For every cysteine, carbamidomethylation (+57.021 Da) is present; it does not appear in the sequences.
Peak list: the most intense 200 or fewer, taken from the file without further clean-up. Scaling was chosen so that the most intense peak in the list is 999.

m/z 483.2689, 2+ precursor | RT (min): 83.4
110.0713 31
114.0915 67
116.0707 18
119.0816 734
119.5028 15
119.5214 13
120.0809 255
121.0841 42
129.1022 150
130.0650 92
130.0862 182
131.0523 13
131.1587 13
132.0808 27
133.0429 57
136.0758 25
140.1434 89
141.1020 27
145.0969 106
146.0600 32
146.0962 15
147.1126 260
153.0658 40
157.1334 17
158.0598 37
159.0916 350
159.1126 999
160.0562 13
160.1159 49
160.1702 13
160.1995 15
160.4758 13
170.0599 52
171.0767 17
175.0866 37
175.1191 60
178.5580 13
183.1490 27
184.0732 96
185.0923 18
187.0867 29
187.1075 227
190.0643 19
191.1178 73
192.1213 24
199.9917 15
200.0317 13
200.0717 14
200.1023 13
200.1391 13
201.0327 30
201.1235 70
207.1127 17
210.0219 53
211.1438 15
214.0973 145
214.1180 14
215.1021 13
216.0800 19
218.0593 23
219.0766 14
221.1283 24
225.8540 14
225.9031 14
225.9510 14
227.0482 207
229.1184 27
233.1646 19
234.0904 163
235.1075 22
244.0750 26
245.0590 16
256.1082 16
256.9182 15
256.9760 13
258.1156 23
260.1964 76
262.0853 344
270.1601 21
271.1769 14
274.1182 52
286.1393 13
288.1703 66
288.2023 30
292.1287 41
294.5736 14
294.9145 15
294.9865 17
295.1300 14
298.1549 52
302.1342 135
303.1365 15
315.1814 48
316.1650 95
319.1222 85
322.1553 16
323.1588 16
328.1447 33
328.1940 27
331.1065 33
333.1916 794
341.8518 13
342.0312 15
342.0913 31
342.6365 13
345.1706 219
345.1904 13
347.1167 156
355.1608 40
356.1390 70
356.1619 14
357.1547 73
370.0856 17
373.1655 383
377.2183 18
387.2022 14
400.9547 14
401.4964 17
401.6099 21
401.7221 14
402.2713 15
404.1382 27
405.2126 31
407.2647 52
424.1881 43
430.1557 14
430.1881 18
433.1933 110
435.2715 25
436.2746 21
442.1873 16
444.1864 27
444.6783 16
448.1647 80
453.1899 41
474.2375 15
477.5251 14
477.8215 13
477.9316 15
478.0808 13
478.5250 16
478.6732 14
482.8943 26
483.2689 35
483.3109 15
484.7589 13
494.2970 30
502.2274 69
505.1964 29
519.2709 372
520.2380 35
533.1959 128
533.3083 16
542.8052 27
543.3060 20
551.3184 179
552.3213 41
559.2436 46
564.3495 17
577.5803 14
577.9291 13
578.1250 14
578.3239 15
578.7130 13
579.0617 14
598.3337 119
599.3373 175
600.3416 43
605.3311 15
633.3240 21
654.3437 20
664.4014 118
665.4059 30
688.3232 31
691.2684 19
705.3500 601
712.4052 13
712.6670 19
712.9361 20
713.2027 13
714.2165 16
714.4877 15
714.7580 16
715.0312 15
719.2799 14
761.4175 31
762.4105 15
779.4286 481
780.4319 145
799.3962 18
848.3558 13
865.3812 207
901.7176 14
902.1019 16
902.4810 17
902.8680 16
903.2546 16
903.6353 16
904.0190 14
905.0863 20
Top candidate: SVDIGSFLK
Assignment confidence: very high, 99%
Lower-ranked matches: none
Formula: C44H72N10O14 | Calculated mass: 964.5229 Da | Mass error: +0.3 ppm | Cleavages seen: 7 of 8 | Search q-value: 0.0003 | Protein's organism: Phaffia rhodozyma | Precursor neutral mass: 964.523 Da | Stretches of unproven order: S1-V2
Peak annotations: 159.1126: a2, 779.4286: y7, 147.1126: y1, 120.0809: imm(F), 187.1075: b2, 130.0862: y1-NH3, 551.3184: y5, 129.1022: y1-H2O, 780.4319: y7 iso1, 302.1342: b3, 664.4014: y6, 260.1964: y2, 407.2647: y3, 274.1182: GSF-H2O internal, 160.1159: a2 iso1, 121.0841: imm(F) iso1, 292.1287: GSF internal, 552.3213: y5 iso1, 483.2689: prec++, 688.3232: b7-H2O, 761.4175: y7-H2O, 405.2126: IGSF internal, 665.4059: y6 iso1, 494.2970: y4, 533.3083: y5-H2O, 303.1365: b3 iso1, 286.1393: DIG internal

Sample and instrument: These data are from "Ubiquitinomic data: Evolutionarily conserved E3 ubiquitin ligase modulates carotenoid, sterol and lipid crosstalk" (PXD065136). Species of origin: Phaffia rhodozyma. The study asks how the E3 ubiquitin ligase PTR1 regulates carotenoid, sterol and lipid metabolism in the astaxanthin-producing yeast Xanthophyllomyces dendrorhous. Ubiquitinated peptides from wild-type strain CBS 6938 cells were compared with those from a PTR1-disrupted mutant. Sample conditions: strain: CBS 6938; material: cells; time: 12 h culture; extract: K-ε-GG ubiquitin remnant peptide enrichment. Proteins were proteolysed with trypsin. Instrument and fragmentation method: Q Exactive HF-X, HCD.